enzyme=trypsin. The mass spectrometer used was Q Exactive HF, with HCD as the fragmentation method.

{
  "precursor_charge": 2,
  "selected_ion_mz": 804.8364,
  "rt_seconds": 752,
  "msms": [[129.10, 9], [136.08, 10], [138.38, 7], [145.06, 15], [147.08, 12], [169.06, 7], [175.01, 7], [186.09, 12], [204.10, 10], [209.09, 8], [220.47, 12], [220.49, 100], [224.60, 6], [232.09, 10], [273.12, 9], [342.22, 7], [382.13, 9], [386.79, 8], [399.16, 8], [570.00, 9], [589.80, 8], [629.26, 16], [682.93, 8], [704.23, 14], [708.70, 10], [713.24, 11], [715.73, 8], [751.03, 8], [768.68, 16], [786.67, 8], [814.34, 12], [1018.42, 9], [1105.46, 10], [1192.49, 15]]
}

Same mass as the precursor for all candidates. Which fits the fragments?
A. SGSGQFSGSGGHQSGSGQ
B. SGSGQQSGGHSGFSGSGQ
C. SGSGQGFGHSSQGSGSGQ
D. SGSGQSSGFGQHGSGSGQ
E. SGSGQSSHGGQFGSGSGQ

Candidate D: SGSGQSSGFGQHGSGSGQ.

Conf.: 99%
Explained peaks: 629.26 y7 | 1192.49 y13 | 145.06 b2 | 186.09 y2-H2O | 147.08 y1 | 814.34 y9 | 232.09 b3 | 204.10 y2 | 1105.46 y12 | 1018.42 y11 | 273.12 y3-H2O | 399.16 b5-H2O